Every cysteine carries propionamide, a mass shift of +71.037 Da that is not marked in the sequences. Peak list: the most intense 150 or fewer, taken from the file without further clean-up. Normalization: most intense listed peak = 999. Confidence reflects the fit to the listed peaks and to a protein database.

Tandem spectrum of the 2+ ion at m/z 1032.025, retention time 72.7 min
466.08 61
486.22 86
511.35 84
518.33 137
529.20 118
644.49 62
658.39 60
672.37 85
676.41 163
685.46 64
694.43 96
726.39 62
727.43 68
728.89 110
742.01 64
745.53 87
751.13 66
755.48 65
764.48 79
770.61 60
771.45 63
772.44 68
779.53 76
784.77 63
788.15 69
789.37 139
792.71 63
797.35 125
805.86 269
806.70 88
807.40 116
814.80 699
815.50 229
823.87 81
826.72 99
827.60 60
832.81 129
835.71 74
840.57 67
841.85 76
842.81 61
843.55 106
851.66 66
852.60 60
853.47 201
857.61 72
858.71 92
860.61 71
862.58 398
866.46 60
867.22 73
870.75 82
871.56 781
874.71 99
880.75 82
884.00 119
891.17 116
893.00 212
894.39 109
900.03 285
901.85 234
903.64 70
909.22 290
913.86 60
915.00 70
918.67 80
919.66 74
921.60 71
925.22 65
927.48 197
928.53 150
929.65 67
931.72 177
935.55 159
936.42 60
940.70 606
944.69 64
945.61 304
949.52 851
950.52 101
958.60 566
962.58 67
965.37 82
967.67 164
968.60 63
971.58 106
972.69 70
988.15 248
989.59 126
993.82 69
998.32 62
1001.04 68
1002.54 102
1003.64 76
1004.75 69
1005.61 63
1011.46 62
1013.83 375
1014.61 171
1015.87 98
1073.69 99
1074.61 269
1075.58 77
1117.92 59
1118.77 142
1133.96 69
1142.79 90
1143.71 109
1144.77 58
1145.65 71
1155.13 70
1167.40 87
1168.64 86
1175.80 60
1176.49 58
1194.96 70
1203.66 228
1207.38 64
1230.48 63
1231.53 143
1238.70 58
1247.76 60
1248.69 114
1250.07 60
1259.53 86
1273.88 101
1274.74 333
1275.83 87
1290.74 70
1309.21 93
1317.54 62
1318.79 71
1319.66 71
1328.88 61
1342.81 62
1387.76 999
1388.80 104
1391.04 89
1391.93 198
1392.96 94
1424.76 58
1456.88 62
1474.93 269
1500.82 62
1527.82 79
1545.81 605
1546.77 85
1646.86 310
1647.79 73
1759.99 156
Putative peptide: KVEEGTTSLEEALSATIGVE
Estimated confidence: 0.99
Monoisotopic mass: 2062.0318 Da | Cleavages seen: 14 of 19 | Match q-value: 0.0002
Explained peaks: 486.22 b4; 518.33 y5; 644.49 b6; 658.39 y7-H2O; 676.41 y7; 727.43 b7-H2O; 745.53 b7; 771.45 y8-H2O; 789.37 y8; 815.50 b8-NH3; 860.61 y9; 909.22 b18 2+; 927.48 b9-H2O; 945.61 b9; 958.60 b19 2+; 971.58 y10-H2O; 972.69 y10-H2O M+1; 989.59 y10; 1074.61 b10; 1075.58 b10 M+1; 1118.77 y11; 1203.66 b11; 1274.74 b12; 1275.83 b12 M+1; 1318.79 y13; 1319.66 y13 M+1; 1387.76 b13; 1388.80 b13 M+1; 1456.88 b14-H2O; 1474.93 b14; 1527.82 b15-H2O; 1545.81 b15; 1546.77 b15 M+1; 1646.86 b16; 1647.79 b16 M+1; 1759.99 b17

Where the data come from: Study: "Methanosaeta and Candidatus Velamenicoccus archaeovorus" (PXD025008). Conditions of this sample: run type: fraction series; organism: Methanosaeta and Candidatus Velamenicoccus archaeovorus (enrichment culture); material: cells; medium: methanogenic medium with limonene as carbon source; extract: 10 000 S pellet (10kS cells); fraction: gel slice 02. The digest was prepared with trypsin. Which instrument and fragmentation? LTQ Orbitrap Velos and CID. Low-resolution MS/MS; allow 0.5 m/z on fragment masses.